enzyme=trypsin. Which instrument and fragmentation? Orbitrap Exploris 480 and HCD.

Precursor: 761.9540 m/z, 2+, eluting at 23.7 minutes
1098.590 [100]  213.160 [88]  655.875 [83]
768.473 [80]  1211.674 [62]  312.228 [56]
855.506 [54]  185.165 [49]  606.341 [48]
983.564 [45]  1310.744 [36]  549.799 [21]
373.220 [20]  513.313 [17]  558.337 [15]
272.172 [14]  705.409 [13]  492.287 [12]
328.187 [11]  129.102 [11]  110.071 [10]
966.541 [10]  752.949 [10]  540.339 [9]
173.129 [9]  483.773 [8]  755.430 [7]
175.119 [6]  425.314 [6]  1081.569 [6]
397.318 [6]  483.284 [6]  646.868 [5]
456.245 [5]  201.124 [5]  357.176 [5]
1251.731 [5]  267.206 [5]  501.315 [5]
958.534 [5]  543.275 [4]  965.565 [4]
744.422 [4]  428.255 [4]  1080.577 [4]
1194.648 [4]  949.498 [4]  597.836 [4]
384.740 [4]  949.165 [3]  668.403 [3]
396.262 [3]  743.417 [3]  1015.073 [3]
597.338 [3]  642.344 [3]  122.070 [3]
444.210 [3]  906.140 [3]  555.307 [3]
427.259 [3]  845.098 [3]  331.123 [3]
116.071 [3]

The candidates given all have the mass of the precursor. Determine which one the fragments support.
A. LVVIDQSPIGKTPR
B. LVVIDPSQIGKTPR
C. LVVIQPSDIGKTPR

LVVIDQSPIGKTPR, labeled A. The number of matched b and y ions is 26 for A, 20 for B and 17 for C.

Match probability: 0.99
Identified fragments: 175.119 (y1), 272.172 (y2), 373.220 (y3), 501.315 (y4), 558.337 (y5), 768.473 (y7), 384.740 (y7²⁺), 855.506 (y8), 428.255 (y8²⁺), 983.564 (y9), 492.287 (y9²⁺), 1098.590 (y10), 549.799 (y10²⁺), 1211.674 (y11), 606.341 (y11²⁺), 1310.744 (y12), 655.875 (y12²⁺), 705.409 (y13²⁺), 213.160 (b2), 312.228 (b3), 425.314 (b4), 540.339 (b5), 668.403 (b6), 755.430 (b7), 965.565 (b9), 1251.731 (b12), 966.541 (y9-NH3), 483.284 (y9-H2O²⁺), 483.773 (y9-NH3²⁺), 1080.577 (y10-H2O), 1081.569 (y10-NH3), 1194.648 (y11-NH3), 597.338 (y11-H2O²⁺), 646.868 (y12-H2O²⁺), 185.165 (a2), 397.318 (a4), 752.949 (p-H2O²⁺), 328.187 (internal VID), 331.123 (internal DQS), 357.176 (internal IDQ), 396.262 (internal PIGK), 444.210 (internal IDQS), 456.245 (internal VIDQ), 597.836 (y11-H2O²⁺ iso1)